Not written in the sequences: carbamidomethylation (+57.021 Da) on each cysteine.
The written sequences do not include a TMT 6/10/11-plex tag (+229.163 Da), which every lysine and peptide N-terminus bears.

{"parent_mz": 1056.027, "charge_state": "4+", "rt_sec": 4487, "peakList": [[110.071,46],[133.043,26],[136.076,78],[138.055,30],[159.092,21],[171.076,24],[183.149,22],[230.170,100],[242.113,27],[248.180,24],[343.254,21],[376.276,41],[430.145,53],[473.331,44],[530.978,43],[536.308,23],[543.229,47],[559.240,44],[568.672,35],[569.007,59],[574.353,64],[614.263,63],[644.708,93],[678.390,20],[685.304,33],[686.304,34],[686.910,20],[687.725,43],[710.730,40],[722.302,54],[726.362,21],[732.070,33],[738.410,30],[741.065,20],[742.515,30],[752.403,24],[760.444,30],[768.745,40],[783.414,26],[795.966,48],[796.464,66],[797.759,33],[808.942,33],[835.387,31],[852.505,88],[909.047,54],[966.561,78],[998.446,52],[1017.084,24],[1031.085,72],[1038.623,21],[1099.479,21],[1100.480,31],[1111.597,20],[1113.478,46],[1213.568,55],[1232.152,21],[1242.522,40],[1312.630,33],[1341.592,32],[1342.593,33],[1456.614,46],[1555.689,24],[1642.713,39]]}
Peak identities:
- 559.24: y(4)
- 722.30: y(5)
- 835.39: y(6)
- 998.45: y(7)
- 1113.48: y(8)
- 1242.52: y(9)
- 1341.59: y(10)
- 1456.61: y(11)
- 1555.69: y(12)
- 1642.71: y(13)
- 343.25: b(1)
- 574.35: b(5)++
- 686.91: b(7)++
- 760.44: b(8)++
- 795.97: b(9)++
- 530.98: b(9)+++
- 852.51: b(10)++
- 568.67: b(10)+++
- 909.05: b(11)++
- 966.56: b(12)++
- 644.71: b(12)+++
- 1031.09: b(13)++
- 687.73: b(13)+++
- 741.07: b(14)+++
- 1342.59: y(23)-H2O++
- 678.39: b(7)-NH3++
- 1232.15: b(17)-NH3++
- 110.07: immonium H
- 133.04: immonium C(cam)
- 136.08: immonium Y
- 230.17: cleaved tag
- 569.01: b(10)+++ isotope
- 796.46: b(9)++ isotope
Sequences that fit: {"LFYHKPQFAILDECTSAVSVDVEDYIYSHCR": 0.99}
Elemental formula: C185[13C]8H288N44[15N]2O56S2; Calculated mass: 4220.0753 Da; Protein: ATP-binding cassette sub-family D member 3 (Abcd3, P55096); Location: 584-614; Organism: Mus musculus; Neutral mass: 4220.079 Da

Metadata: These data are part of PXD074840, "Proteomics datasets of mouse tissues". Organism: Mus musculus. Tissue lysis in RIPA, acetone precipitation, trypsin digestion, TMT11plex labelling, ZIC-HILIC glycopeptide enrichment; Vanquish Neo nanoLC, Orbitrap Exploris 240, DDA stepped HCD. The digesting enzyme was trypsin. MS instrument: Orbitrap Exploris 240 | fragmentation: HCD.